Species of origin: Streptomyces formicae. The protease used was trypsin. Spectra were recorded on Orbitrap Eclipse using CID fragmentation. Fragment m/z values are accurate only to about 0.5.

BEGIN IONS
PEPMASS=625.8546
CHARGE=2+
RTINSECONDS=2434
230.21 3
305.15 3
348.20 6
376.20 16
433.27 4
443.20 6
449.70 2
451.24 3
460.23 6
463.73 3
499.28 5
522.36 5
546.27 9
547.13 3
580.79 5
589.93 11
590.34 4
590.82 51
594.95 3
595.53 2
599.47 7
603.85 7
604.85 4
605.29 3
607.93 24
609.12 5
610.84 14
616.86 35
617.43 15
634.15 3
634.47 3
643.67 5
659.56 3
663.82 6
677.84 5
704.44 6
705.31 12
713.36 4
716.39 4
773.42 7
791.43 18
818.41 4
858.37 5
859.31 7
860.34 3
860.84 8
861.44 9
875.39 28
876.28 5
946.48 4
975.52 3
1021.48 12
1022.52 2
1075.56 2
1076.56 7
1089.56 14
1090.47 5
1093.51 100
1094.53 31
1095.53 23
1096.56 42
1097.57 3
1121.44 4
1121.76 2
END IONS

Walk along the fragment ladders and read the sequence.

With a charge of 2+, the precursor at m/z 625.8546 amounts to 1249.695 Da as a neutral molecule.

y series from the C-terminal end, starting value H2O + H+ (19.018):
y? 460.23: +441.21 = an unassigned stretch
y? 705.31: +245.08 = a gap that could be M + N
y? 818.41: +113.10 = L/I
y? 875.39: +56.98 = G
Intact peptide (MH+) less the final y ion: 375.31 = A with the terminal +304.21

The b series is read from the N-terminus and starts from a proton (1.007):
b1 376.20: +375.19 = A with the terminal +304.21
b2 433.27: +57.07 = G
b3 546.27: +113.00 = L/I
b5 704.44: +158.17 = a gap that could be A + S, or G + T
b6 791.43: +86.99 = S
b8 975.52: +184.09 = a gap that could be A + L/I, or P + S
b9 1076.56: +101.04 = T
From the last b ion up to MH+ less water: 156.13 = R

The steps fix [+304.2071]-AGL[158.17]S[184.09]TR, where a mass stands for residues that they leave open. L stands for leucine or isoleucine, which have the same mass.

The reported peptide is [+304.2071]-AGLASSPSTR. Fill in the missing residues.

- AS: calculated 158.069, observed 158.17
- PS: calculated 184.085, observed 184.09
Calculated mass 1249.695 Da; observed 1249.695 Da.

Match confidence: 0.99
Identified fragments:
348.20 → a(1)
376.20 → b(1)
433.27 → b(2)
443.20 → y(4)-NH3
460.23 → y(4)
546.27 → b(3)
547.13 → b(3) isotope
599.47 → b(4)-H2O
616.86 → p-H2O++
704.44 → b(5)
705.31 → y(7)
773.42 → b(6)-H2O
791.43 → b(6)
818.41 → y(8)
858.37 → y(9)-NH3
875.39 → y(9)
876.28 → y(9) isotope
975.52 → b(8)
1076.56 → b(9)